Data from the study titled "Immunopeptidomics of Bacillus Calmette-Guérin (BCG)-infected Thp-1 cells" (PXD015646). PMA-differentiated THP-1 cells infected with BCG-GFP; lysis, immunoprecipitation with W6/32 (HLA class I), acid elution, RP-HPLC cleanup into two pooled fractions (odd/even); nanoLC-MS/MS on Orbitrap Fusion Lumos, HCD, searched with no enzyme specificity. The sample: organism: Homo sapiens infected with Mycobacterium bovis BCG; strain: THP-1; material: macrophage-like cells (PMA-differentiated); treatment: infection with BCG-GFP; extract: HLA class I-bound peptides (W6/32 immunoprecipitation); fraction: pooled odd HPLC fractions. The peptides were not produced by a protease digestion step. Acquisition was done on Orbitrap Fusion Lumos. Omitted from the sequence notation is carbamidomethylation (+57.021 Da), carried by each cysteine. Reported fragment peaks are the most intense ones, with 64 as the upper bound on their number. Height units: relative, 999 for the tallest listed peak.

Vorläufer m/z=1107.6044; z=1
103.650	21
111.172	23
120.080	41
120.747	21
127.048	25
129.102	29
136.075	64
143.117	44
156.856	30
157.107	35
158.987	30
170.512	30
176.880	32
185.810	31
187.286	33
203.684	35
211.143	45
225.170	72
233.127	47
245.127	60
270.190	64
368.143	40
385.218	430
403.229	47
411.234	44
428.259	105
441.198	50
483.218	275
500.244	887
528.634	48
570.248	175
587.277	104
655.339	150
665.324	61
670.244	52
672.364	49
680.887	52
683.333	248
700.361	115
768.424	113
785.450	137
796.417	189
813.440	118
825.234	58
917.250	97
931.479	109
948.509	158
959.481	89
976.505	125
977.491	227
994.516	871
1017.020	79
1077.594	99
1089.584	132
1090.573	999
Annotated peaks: Imm-Y (136.075) | b2 (270.190) | b3 (385.218) | b4-NH3 (483.218) | b4 (500.244) | b5-NH3 (570.248) | b5 (587.277) | a6 (672.364) | b6-NH3 (683.333) | b6 (700.361) | a7 (785.450) | b7-NH3 (796.417) | b7 (813.440) | a8 (948.509) | b8-NH3 (959.481) | b8 (976.505) | prec-H2O (1089.584) | prec-NH3 (1090.573)
Match: RLDDSLLYL
Posterior probability: 99%
Close rivals: nothing close
Modifications: none; Molecular formula: C50H82N12O16; Calculated mass: 1106.5972 Da; Mass error: -0.0 ppm; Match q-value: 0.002; From protein: Large ribosomal subunit protein bL19m (MRPL19, P49406); Residues: 182-190; Observed mass: 1106.597 Da; Residues the ladder does not order: R1-L2